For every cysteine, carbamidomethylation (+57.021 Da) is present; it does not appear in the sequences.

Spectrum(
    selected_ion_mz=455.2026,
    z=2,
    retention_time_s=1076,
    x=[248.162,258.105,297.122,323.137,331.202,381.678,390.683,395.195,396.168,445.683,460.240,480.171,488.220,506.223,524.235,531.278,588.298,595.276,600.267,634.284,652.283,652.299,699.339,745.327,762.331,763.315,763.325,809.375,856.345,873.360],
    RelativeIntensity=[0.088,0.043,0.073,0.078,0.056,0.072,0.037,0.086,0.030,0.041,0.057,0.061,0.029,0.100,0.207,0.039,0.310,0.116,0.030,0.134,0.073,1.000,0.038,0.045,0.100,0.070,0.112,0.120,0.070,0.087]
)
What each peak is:
y6+: 652.299
y6-CH4SO+: 588.298
y4+: 524.235
y6-H2O+: 634.284
y5+: 595.276
y7-NH3+: 763.325
y4-H2O+: 506.223
y7-H2O+: 762.331
y2+: 248.162
y3+: 395.195
b3-H2O+: 297.122
y7-H2O++: 381.678
y4-CH4SO+: 460.240
b2+: 258.105
y5-CH4SO+: 531.278
y7++: 390.683
Leading candidate: EQGAEM[Oxidation]TK (firm, 99%)
PTMs: oxidation on M6; Calculated monoisotopic mass: 908.3909 Da; Matched intensity: 76%; Cleavages seen: 6 of 7; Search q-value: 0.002; Source protein: Internal (Core) protein (A0A6M4B765); Residues: 135-142; Order taken from the database: T7-K8

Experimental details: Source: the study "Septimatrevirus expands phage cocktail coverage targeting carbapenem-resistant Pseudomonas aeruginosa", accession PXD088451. Proteins extracted in SDT buffer at 95°C, FASP digestion with trypsin, peptides extracted with formic acid/acetonitrile into PEG-preloaded vials; nanoLC (RSLC, 2-column, 108 min) DDA on timsTOF HT. The protease used was trypsin. Which instrument? timsTOF HT.